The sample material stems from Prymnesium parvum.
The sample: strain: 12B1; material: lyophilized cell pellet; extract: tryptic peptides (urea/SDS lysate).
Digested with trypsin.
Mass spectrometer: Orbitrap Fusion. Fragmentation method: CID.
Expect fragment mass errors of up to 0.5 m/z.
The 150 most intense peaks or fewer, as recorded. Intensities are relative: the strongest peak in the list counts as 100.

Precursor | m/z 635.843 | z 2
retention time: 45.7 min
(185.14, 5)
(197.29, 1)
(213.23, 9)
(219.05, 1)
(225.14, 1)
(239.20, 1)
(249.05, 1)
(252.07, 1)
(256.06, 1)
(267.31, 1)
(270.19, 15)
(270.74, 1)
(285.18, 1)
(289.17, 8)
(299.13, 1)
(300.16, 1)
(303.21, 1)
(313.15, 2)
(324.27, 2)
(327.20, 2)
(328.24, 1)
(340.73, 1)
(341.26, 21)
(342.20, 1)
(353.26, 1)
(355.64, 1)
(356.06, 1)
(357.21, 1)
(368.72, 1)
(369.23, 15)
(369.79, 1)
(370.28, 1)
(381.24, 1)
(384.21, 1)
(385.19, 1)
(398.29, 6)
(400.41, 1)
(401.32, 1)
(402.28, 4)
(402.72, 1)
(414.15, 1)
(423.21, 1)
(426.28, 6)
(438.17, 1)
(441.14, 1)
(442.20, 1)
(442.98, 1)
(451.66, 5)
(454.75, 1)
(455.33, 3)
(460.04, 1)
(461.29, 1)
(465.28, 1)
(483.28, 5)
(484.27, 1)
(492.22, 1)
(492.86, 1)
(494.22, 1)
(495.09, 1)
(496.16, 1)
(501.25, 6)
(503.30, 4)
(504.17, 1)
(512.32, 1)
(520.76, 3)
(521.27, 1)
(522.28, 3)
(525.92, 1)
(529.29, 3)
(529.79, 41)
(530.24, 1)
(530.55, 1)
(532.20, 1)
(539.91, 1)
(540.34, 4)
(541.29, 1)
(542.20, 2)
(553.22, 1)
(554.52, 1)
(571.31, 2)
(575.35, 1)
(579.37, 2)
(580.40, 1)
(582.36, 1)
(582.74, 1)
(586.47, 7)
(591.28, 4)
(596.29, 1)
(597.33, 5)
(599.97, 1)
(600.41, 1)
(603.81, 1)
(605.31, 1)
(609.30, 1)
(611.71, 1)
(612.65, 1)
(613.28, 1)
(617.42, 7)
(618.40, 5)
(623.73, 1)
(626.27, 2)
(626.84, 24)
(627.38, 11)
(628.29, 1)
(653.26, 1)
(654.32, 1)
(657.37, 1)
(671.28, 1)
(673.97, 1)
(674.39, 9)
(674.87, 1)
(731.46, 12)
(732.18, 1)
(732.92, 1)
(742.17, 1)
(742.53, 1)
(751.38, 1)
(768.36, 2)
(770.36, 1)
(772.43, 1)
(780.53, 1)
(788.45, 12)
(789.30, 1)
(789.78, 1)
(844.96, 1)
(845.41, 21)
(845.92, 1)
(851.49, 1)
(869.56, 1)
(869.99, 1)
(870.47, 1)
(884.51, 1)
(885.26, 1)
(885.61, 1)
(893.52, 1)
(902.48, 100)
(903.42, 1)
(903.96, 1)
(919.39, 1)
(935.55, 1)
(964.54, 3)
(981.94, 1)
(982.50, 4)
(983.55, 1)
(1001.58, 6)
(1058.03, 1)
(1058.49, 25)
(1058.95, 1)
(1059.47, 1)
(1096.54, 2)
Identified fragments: 185.14 is a2 | 213.23 is b2 | 270.19 is b3 | 289.17 is y2 | 341.26 is a4 | 369.23 is b4 | 398.29 is a5 | 402.28 is y3 | 426.28 is b5 | 451.66 is y10++ | 455.33 is a6 | 483.28 is b6 | 484.27 is b6 13C | 501.25 is y11++ | 503.30 is y4 | 504.17 is y4 13C | 520.76 is y12-H2O++ | 522.28 is b7-H2O | 529.79 is y12++ | 540.34 is b7 | 541.29 is b7 13C | 579.37 is b8-H2O | 580.40 is b8-H2O 13C | 586.47 is y13++ | 597.33 is b8 | 617.42 is y5 | 626.84 is precursor-H2O++ | 674.39 is y6 | 731.46 is y7 | 768.36 is b10 | 788.45 is y8 | 789.30 is y8 13C | 845.41 is y9 | 902.48 is y10 | 903.42 is y10 13C | 964.54 is b12-H2O | 982.50 is b12 | 1001.58 is y11 | 1058.49 is y12
Best candidate: VIGVGGGGGNTLNR
Est. probability: 99%
Formula: C52H91N19O18
Theoretical neutral mass: 1269.6789 Da
Bonds covered: 12 of 13
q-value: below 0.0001
Protein match: Plastid division protein FtsZ (AB1Y20_001386, A0AB34KD90)
Location: 66-79
Organism: Prymnesium parvum
Residues whose order the peaks leave open: N13-R14